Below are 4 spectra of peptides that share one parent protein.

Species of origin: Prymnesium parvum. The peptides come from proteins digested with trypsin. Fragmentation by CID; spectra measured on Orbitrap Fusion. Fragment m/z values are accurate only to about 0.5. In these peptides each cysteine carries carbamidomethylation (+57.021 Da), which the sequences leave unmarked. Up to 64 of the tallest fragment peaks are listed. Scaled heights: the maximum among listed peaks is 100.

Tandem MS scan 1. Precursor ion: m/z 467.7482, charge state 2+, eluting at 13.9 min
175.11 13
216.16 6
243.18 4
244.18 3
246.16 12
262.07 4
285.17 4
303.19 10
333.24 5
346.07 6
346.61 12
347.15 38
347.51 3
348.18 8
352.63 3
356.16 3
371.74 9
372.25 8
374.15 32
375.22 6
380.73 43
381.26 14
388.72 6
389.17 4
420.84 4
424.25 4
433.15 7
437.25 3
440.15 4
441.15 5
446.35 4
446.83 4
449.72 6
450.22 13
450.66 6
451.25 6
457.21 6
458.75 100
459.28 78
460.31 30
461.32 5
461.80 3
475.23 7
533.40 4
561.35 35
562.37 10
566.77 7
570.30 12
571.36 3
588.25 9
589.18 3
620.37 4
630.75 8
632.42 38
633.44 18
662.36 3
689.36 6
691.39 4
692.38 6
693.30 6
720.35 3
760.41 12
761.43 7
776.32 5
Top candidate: SSQATITAR, probability 99%
Fragment assignments: 246.16 -> y2; 347.15 -> y3; 460.31 -> y4; 561.35 -> y5; 632.42 -> y6; 380.73 -> y7^2; 303.19 -> b3; 374.15 -> b4; 475.23 -> b5; 588.25 -> b6; 689.36 -> b7; 371.74 -> y7-H2O^2; 285.17 -> b3-H2O; 356.16 -> b4-H2O; 457.21 -> b5-H2O; 570.30 -> b6-H2O; 175.11 -> b2 or y1; 760.41 -> y7 or b8; 458.75 -> precursor-H2O^2; 375.22 -> b4 iso1; 461.32 -> y4 iso1; 562.37 -> y5 iso1; 589.18 -> b6 iso1; 633.44 -> y6 iso1

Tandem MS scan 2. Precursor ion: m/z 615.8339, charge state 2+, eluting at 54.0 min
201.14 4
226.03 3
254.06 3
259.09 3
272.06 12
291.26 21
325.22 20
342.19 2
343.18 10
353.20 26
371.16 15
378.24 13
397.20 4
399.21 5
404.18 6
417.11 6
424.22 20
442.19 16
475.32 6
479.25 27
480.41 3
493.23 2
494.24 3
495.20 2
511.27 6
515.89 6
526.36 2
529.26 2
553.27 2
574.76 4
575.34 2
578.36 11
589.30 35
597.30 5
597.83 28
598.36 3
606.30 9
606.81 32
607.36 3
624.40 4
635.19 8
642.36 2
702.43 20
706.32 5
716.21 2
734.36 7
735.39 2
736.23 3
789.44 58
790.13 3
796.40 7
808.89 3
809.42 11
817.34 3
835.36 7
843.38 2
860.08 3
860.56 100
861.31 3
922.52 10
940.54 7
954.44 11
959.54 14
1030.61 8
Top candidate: EAAVASINAIGSK, probability 99%
Fragment assignments: 291.26 -> y3; 404.18 -> y4; 475.32 -> y5; 589.30 -> y6; 702.43 -> y7; 789.44 -> y8; 860.56 -> y9; 959.54 -> y10; 1030.61 -> y11; 515.89 -> y11^2; 201.14 -> b2; 272.06 -> b3; 371.16 -> b4; 442.19 -> b5; 529.26 -> b6; 642.36 -> b7; 940.54 -> b10; 843.38 -> y9-NH3; 254.06 -> b3-H2O; 353.20 -> b4-H2O; 424.22 -> b5-H2O; 511.27 -> b6-H2O; 624.40 -> b7-H2O; 809.42 -> b9-H2O; 922.52 -> b10-H2O; 343.18 -> a4; 606.81 -> precursor-H2O^2

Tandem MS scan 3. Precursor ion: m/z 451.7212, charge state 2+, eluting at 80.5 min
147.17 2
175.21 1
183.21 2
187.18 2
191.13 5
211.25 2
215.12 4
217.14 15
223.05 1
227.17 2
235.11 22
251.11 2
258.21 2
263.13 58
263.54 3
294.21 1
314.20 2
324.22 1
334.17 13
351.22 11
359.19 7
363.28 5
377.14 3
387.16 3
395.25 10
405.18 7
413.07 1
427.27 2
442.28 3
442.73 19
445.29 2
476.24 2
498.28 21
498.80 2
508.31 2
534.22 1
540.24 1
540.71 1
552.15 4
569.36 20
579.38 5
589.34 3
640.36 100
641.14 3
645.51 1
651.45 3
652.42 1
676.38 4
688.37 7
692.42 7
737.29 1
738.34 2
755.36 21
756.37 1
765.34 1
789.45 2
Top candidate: FDAAFGFK, probability 99%
Fragment assignments: 147.17 -> y1; 351.22 -> y3; 498.28 -> y4; 569.36 -> y5; 640.36 -> y6; 755.36 -> y7; 263.13 -> b2; 334.17 -> b3; 405.18 -> b4; 387.16 -> b4-H2O; 235.11 -> a2; 442.73 -> precursor-H2O^2

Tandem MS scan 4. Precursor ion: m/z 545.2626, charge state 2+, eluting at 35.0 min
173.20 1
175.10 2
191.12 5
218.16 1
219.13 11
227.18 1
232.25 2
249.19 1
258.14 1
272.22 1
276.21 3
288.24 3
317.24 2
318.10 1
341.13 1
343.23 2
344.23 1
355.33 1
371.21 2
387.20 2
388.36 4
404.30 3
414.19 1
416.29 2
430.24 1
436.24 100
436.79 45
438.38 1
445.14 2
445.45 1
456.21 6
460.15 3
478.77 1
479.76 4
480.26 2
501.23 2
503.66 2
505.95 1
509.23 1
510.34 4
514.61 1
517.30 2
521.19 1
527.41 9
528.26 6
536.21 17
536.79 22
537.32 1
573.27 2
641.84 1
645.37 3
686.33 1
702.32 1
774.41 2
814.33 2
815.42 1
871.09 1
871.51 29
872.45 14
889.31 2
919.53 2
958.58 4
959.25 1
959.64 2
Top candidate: MSPEQLQEK, probability 99%
Fragment assignments: 276.21 -> y2; 404.30 -> y3; 517.30 -> y4; 645.37 -> y5; 871.51 -> y7; 436.24 -> y7^2; 958.58 -> y8; 479.76 -> y8^2; 219.13 -> b2; 191.12 -> a2; 288.24 -> a3; 536.21 -> precursor-H2O^2; 872.45 -> y7 iso1

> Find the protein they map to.
Uncharacterized protein (AB1Y20_004969, A0AB34J568).

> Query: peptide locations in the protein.
EAAVASINAIGSK (103-115), MSPEQLQEK (116-124), FDAAFGFK (470-477), SSQATITAR (655-663).

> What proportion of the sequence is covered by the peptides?
Covered: 39 of 665 residues = 6%.